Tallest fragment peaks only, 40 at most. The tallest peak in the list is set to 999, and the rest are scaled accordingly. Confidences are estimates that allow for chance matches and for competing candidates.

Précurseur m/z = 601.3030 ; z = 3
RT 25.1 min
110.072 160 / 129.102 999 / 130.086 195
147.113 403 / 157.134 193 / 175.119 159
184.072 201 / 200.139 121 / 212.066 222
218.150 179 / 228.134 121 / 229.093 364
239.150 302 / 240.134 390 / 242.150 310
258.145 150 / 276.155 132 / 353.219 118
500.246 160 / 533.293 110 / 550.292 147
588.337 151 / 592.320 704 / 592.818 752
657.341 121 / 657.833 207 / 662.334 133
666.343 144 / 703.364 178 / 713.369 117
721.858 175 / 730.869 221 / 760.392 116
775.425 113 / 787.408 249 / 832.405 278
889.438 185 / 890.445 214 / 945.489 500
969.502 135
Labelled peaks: {"y1": 147.113, "y2": 276.155, "y4": 533.293, "y5": 662.334, "y6": 775.425, "y7": 890.445, "y11++": 666.343, "y12++": 730.869, "y13++": 787.408, "b2": 229.093, "y1-H2O": 129.102, "y1-NH3": 130.086, "y2-H2O": 258.145, "y11-H2O++": 657.341, "y11-NH3++": 657.833, "y12-H2O++": 721.858, "b2-NH3": 212.066}
First choice: NNLEQANKDLEEKEK
Match confidence: 99%
Modified residues: none | Monoisotopic mass: 1800.8854 Da | Mass error: +1.0 ppm | Cleavages seen: 9 of 14 | Protein: Tropomyosin (GEV33_007527, A0A482D3R9) | Taxon: Tenebrio molitor | Observed mass: 1800.887 Da

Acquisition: Species of origin: Tenebrio molitor. The sample: material: ovary; time: 1 days post-eclosion. Proteins were digested with trypsin. Fragment spectra were generated by HCD and measured on Q Exactive HF.